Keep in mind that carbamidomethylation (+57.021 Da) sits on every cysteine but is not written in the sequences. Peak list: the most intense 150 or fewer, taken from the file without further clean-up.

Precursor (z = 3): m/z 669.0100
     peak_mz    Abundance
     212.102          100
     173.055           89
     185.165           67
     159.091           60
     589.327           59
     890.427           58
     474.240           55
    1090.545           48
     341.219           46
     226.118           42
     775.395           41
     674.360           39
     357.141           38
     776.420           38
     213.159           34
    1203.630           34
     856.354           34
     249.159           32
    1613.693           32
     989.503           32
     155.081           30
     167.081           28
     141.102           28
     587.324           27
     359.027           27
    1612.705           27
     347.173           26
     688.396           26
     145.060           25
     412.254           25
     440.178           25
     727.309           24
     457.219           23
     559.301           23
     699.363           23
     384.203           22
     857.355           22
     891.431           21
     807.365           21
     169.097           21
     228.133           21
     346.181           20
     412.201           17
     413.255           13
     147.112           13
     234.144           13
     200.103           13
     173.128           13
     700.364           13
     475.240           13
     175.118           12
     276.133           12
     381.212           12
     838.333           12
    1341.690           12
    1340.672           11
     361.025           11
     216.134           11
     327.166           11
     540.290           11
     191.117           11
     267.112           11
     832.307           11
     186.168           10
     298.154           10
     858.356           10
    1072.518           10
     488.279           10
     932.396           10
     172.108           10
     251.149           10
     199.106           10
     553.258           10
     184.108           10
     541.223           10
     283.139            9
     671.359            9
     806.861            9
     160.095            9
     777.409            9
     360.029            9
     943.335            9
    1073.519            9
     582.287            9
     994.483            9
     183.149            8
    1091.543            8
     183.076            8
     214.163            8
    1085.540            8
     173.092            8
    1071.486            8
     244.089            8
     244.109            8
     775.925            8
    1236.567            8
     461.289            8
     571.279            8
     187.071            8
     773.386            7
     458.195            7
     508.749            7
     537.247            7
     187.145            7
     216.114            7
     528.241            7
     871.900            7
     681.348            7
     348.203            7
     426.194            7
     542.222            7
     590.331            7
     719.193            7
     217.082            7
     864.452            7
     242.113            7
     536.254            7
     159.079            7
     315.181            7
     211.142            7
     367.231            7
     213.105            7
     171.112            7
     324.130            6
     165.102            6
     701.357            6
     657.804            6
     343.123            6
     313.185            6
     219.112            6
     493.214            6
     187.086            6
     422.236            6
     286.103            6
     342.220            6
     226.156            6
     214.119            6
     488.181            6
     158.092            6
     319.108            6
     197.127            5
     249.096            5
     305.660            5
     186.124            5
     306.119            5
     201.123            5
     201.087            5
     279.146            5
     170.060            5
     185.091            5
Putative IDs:
1. [+43.0058]-EAPNPIHLTVDTSLQNGR | high, 99%
Modifications: carbamylation on the N-terminus | Chemical formula: C84H137N27O30 | Calculated monoisotopic mass: 2004.0025 Da | Error: +2.8 ppm | Bonds covered: 14 of 17 | Protein: Eukaryotic translation initiation factor 3 subunit F (EIF3F, O00303) | Location: 193-210 | Measured neutral mass: 2004.008 Da | Order not fixed by the main ion series: P3-N4, P5-I6, N16-G17
Explained peaks: [(145.06, "a1"), (158.09, "y1-NH3"), (173.06, "b1"), (175.12, "y1"), (244.09, "b2"), (283.14, "internal-APN"), (346.18, "y3"), (348.20, "internal-PIH"), (422.24, "internal-PNPI"), (457.22, "y4-NH3"), (461.29, "internal-PIHL"), (474.24, "y4"), (475.24, "y4 iso1"), (559.30, "internal-PNPIH"), (587.32, "y5"), (674.36, "y6"), (775.40, "y7"), (775.93, "y14++"), (890.43, "y8"), (891.43, "y8 iso1"), (989.50, "y9"), (1072.52, "y10-H2O"), (1073.52, "y10-H2O iso1"), (1090.55, "y10"), (1091.54, "y10 iso1"), (1203.63, "y11"), (1340.67, "y12")]

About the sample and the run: Biological source: Homo sapiens. The sample: material: cultured cells; fraction: HILIC fraction 13. Digestion was done with trypsin. The fragmentation method was HCD.